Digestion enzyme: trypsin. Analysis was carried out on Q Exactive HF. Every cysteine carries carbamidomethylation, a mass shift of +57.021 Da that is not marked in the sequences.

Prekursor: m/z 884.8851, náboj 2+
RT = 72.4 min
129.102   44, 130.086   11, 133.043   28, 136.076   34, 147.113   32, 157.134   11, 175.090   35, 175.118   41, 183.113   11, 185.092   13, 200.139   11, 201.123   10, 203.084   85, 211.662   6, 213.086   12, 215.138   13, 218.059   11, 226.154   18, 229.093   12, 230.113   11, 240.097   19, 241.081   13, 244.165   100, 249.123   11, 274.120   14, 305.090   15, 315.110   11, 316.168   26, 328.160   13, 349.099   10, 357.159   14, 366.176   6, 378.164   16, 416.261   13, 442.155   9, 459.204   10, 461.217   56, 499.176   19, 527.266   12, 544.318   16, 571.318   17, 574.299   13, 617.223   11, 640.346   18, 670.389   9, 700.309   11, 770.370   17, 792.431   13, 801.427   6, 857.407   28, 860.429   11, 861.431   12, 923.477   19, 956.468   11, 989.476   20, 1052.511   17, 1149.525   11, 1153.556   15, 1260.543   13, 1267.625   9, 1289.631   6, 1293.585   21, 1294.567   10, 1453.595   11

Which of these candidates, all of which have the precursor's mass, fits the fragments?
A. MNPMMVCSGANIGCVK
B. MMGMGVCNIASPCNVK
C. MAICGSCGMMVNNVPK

It's C: MAICGSCGMMVNNVPK.

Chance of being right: 99%
What each peak is: 244.165 -> y2, 203.084 -> b2, 129.102 -> y1-H2O, 175.090 -> a2, 147.113 -> y1, 133.043 -> immonium C(cam), 316.168 -> b3, 1293.585 -> y12, 989.476 -> y9, 226.154 -> y2-H2O, 571.318 -> y5, 305.090 -> internal CGS, 328.160 -> internal VNN, 130.086 -> y1-NH3, 1453.595 -> y13, 1149.525 -> y10, 349.099 -> internal CGM, 459.204 -> internal MVNN, 670.389 -> y6, 801.427 -> y7